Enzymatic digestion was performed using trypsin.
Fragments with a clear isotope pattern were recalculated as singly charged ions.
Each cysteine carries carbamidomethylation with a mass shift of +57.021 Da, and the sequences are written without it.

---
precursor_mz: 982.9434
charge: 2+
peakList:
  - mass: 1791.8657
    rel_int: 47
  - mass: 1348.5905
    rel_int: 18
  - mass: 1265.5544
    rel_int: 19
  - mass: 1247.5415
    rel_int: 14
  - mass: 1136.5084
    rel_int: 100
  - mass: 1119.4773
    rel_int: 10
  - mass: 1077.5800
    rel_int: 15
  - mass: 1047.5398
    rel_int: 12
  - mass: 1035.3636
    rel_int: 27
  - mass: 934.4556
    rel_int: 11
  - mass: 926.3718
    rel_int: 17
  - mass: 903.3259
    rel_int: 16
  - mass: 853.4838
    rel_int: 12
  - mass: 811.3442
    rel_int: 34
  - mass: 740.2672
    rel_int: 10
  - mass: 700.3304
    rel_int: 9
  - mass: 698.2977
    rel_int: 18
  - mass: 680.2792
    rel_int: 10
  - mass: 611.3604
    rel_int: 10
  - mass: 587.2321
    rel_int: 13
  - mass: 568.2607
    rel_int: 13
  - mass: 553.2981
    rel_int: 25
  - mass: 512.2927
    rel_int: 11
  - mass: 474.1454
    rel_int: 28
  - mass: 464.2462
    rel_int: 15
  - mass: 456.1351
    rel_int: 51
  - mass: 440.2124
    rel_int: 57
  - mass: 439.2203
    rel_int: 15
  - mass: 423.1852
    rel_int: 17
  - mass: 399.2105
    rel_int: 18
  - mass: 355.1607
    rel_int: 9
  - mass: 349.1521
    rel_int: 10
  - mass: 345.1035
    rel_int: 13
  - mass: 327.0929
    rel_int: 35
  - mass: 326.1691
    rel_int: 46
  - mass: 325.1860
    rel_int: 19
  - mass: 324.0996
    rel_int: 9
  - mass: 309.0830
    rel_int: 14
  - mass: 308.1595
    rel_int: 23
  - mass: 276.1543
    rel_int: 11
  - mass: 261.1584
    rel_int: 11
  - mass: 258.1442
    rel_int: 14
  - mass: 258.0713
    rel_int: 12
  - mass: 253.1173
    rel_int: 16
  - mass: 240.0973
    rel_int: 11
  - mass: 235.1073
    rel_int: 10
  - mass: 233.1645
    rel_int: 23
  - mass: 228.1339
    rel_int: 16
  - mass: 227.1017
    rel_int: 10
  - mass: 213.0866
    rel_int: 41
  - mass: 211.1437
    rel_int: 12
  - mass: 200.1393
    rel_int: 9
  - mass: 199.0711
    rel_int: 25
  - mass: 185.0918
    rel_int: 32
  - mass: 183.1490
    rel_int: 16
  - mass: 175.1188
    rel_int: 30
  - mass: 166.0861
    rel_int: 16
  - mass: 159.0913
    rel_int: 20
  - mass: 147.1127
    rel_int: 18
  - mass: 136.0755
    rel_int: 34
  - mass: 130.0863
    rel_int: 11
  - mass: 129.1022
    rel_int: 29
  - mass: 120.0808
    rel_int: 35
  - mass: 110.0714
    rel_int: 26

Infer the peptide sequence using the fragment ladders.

The precursor is at m/z 982.9434, its charge is 2+, and its neutral mass is 1963.872 Da.

y ions in order from the C-terminus, measured from water plus a proton (19.018):
y1 147.1127: +128.0949 = K
y2 276.1543: +129.0416 = E
y3 439.2203: +163.0660 = Y
y4 568.2607: +129.0404 = E
y6 811.3442: +243.0835 = a gap that may be D + Q, or E + N, or G + W (this step gives no order)
y7 926.3718: +115.0276 = D
y9 1136.5084: +210.1366 = a gap that may be L/I + P (this step gives no order)
y10 1265.5544: +129.0460 = E
The last y ion falls 699.33 short of MH+, which corresponds to residues not identified by this step

b series, read from the N-terminus, beginning at a proton (1.007):
b2 213.0866: +212.0793 = a gap that may be D + P (this step gives no order)
b3 326.1691: +113.0825 = L/I
b4 440.2124: +114.0433 = N
b5 553.2981: +113.0857 = L/I
b6 700.3304: +147.0323 = M(+15.99)

Combined: [212.0793 Da]LNLM[Oxidation]E[210.1366 Da]D[243.0835 Da]EYEK. These steps give only the mass of each gap. Mass does not tell L from I, so L stands for either.

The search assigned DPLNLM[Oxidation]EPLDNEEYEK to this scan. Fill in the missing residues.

212.0793: DP, 212.080 by calculation
210.1366: PL, 210.137 by calculation
243.0835: NE, 243.086 by calculation
Whole peptide: calculated 1963.872 Da, measured 1963.872.

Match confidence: almost certain, 99%
Ions assigned: 129.1022 (y1-H2O), 130.0863 (y1-NH3), 136.0755 (Y immonium), 147.1127 (y1), 183.1490 (int. PL-CO), 185.0918 (a2), 200.1393 (int. LN-CO), 211.1437 (int. PL), 213.0866 (b2), 227.1017 (int. EP), 228.1339 (int. LN), 258.1442 (y2-H2O), 276.1543 (y2), 308.1595 (b3-H2O), 325.1860 (int. PLN), 326.1691 (b3), 423.1852 (b4-NH3), 439.2203 (y3), 440.2124 (b4), 553.2981 (b5), 568.2607 (y4), 680.2792 (y5-NH3), 698.2977 (int. PLDNEE), 700.3304 (b6), 811.3442 (y6), 926.3718 (y7), 1119.4773 (y9-NH3), 1136.5084 (y9), 1247.5415 (y10-H2O), 1265.5544 (y10), 1348.5905 (y11-CH4SO)